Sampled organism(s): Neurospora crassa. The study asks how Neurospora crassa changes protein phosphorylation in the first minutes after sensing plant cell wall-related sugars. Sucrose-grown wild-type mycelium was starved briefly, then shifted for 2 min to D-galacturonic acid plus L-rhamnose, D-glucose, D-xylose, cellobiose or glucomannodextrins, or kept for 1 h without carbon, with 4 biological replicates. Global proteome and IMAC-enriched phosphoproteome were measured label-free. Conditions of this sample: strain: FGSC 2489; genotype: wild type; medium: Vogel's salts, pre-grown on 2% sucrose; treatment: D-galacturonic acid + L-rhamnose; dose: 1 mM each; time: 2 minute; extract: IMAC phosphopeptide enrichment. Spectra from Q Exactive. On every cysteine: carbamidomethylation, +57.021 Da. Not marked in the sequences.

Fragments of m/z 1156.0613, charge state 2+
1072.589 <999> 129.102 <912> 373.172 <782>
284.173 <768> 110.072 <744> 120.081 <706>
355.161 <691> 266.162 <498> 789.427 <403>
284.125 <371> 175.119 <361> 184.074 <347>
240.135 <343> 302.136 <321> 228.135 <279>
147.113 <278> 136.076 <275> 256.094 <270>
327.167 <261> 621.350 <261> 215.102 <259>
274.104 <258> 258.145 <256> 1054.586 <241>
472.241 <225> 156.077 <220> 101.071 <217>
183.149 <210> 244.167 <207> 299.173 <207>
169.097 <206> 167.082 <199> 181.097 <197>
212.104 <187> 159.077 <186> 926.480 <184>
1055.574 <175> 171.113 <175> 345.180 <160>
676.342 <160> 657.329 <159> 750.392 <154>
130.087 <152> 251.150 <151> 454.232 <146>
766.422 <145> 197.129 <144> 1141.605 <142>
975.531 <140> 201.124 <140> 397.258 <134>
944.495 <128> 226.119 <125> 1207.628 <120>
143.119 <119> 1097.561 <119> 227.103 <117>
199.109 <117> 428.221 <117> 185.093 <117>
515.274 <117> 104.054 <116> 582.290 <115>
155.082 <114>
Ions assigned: none
First choice: unknown